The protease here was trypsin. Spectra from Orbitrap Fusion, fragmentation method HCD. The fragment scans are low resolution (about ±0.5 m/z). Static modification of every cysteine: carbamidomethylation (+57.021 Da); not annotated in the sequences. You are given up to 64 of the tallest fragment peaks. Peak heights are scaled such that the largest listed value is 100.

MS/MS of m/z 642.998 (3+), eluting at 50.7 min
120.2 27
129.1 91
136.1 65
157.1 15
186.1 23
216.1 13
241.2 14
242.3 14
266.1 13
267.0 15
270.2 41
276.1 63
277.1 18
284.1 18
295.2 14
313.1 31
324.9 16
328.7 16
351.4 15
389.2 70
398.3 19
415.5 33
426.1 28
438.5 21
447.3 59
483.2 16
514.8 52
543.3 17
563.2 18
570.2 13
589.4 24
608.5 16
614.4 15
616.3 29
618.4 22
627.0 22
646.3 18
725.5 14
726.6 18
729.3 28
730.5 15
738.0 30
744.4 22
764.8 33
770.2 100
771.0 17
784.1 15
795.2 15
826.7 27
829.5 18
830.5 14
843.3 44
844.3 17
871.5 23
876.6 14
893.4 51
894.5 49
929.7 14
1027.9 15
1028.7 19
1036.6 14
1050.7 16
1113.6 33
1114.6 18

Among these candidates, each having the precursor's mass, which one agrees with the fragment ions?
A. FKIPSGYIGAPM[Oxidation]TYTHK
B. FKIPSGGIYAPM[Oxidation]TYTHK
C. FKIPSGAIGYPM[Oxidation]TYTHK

(C)

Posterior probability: 99%
Ions assigned: 129.1 [y1-H2O], 136.1 [immonium Y], 276.1 [b2], 284.1 [y2], 351.4 [b7^2], 389.2 [b3], 447.3 [y7^2], 770.2 [y14^2], 826.7 [y15^2], 871.5 [b9], 893.4 [y7], 1113.6 [y9], 1114.6 [y9 M+1]